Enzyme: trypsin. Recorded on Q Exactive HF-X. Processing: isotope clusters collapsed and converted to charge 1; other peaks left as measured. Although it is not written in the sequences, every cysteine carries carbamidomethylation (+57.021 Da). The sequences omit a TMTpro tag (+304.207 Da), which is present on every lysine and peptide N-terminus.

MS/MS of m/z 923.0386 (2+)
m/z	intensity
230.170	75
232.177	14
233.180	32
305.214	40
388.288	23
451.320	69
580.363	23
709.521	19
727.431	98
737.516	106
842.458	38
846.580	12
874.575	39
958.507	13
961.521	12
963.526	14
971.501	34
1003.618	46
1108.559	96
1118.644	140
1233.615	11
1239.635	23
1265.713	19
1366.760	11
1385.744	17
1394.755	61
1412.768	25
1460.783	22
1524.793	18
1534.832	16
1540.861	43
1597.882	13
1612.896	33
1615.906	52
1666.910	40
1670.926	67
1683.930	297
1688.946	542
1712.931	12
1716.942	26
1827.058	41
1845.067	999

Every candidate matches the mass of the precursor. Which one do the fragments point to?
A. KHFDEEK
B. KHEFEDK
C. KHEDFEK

The answer is C, KHEDFEK. Matched b and y ions per candidate: 8 for A, 8 for B and 12 for C.

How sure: 99%
Peak identities:
* 451.320 = y1
* 580.363 = y2
* 727.431 = y3
* 842.458 = y4
* 971.501 = y5
* 1108.559 = y6
* 737.516 = b1
* 874.575 = b2
* 1003.618 = b3
* 1118.644 = b4
* 1265.713 = b5
* 1394.755 = b6
* 709.521 = a1
* 846.580 = a2
* 1366.760 = a6
* 1845.067 = prec
* 305.214 = cleaved tag